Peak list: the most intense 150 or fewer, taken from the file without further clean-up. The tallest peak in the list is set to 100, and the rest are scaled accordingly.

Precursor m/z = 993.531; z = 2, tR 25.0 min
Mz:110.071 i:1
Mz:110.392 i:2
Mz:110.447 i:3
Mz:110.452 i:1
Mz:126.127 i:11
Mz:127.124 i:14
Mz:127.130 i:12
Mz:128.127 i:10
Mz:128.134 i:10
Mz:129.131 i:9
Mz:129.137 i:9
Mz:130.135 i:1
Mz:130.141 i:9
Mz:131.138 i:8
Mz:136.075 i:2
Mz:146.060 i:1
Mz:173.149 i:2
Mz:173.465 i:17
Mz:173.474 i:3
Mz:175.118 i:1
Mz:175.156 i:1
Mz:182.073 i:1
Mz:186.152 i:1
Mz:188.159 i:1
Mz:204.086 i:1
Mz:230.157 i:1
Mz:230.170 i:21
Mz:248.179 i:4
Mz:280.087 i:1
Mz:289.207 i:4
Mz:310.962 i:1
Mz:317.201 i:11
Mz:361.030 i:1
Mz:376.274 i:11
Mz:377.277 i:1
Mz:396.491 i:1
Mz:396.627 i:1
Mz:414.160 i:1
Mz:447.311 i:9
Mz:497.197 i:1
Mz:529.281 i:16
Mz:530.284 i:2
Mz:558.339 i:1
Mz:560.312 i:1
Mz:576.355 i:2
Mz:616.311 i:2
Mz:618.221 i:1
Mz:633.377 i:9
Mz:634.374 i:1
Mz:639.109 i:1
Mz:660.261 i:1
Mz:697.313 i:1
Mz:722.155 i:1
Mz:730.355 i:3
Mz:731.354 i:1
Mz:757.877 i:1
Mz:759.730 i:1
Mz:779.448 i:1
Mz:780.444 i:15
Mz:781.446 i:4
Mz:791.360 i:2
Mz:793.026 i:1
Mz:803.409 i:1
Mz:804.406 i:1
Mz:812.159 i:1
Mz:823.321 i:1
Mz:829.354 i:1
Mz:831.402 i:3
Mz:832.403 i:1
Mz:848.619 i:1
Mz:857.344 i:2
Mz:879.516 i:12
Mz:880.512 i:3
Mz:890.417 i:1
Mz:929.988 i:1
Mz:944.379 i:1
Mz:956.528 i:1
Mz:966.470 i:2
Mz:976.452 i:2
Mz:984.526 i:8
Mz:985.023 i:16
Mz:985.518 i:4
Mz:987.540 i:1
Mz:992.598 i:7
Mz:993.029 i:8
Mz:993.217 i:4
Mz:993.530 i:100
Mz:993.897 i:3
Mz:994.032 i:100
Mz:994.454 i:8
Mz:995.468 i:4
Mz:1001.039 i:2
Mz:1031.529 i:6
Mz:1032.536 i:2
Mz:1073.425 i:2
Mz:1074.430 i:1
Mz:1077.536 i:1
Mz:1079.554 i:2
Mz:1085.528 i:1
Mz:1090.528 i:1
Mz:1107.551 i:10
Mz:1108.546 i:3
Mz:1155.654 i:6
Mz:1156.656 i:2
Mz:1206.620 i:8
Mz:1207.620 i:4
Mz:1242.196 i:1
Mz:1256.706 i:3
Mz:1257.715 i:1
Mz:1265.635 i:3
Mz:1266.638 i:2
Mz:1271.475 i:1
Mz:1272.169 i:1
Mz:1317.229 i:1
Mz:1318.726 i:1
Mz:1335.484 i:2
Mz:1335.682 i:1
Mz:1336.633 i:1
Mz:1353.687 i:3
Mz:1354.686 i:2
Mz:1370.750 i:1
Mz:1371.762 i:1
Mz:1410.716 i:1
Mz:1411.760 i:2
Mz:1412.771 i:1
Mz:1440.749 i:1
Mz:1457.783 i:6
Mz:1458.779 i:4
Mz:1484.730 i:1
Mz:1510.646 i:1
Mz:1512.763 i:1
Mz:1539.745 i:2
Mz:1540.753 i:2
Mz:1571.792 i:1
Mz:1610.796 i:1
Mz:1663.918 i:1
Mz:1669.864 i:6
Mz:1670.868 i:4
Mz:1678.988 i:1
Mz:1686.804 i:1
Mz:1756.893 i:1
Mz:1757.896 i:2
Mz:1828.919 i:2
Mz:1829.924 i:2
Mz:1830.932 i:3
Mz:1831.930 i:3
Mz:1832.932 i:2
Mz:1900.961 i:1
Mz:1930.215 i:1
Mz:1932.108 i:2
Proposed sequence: [TMT6plex]-SPN[Deamidated]SNTYIVFGEAK[TMT6plex]
Certainty: very high
Alternative assignments: none close
Mods: a TMT 6/10/11-plex tag on the N-terminus, deamidation on N3 and a TMT 6/10/11-plex tag on K14
Chemical formula: C84[13C]8H142N18[15N]2O28
Monoisotopic mass: 1985.0512 Da
Share of listed intensity explained: 77%
Bond coverage: 11 of 13
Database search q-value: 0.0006
Measured neutral mass: 1985.047 Da
Residues the ladder does not order: P2-N3, Y7-I8
Annotated peaks: precursor++ iso1 at 994.032; precursor++ at 993.530; intact tag at 230.170; b(3) at 529.281; precursor-NH3++ at 985.023; y(5) at 780.444; tag reporter at 127.124; tag reporter at 127.130; y(6) at 879.516; tag reporter at 126.127; b(1) at 317.201; y(1) at 376.274; tag reporter at 128.134; tag reporter at 128.127; b(8) at 1107.551; y(4) at 633.377; y(2) at 447.311; tag reporter at 130.141; tag reporter at 129.137; tag reporter at 129.131; precursor-H2O++ at 984.526; tag reporter at 131.138; b(9) at 1206.620; y(11) at 1457.783; y(8) at 1155.654; y(13) at 1669.864; y(13) iso1 at 1670.868; a(1) at 289.207; b(9) iso1 at 1207.620; precursor-NH3++ iso1 at 985.518; y(5) iso1 at 781.446; y(11) iso1 at 1458.779; b(8) iso1 at 1108.546; b(5) at 730.355; b(6) at 831.402; y(6) iso1 at 880.512; b(10) at 1353.687; y(9) at 1256.706; y(8) iso1 at 1156.656; b(12) at 1539.745; y(3) at 576.355; b(4) at 616.311; b(3) iso1 at 530.284; b(10) iso1 at 1354.686; immonium Y at 136.075; a(8) at 1079.554; b(12) iso1 at 1540.753; b(7)-H2O at 976.452; a(6) at 803.409; b(6) iso1 at 832.403; b(11) at 1410.716; y(10) at 1370.750; y(9) iso1 at 1257.715; b(5) iso1 at 731.354; y(1) iso1 at 377.277; a(6) iso1 at 804.406; tag reporter at 130.135; int PN[Deamidated]SN at 414.160; y(10) iso1 at 1371.762; b(13) at 1610.796; y(3)-H2O at 558.339; b(8)-NH3 at 1090.528; b(10)-H2O at 1335.682; y(11)-NH3 at 1440.749

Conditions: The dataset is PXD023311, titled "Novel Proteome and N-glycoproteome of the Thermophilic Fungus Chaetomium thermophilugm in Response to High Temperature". The sample is from Thermochaetoides thermophila. The digestion used trypsin. The peptide ions were fragmented by HCD; the mass spectrometer was Q Exactive Plus.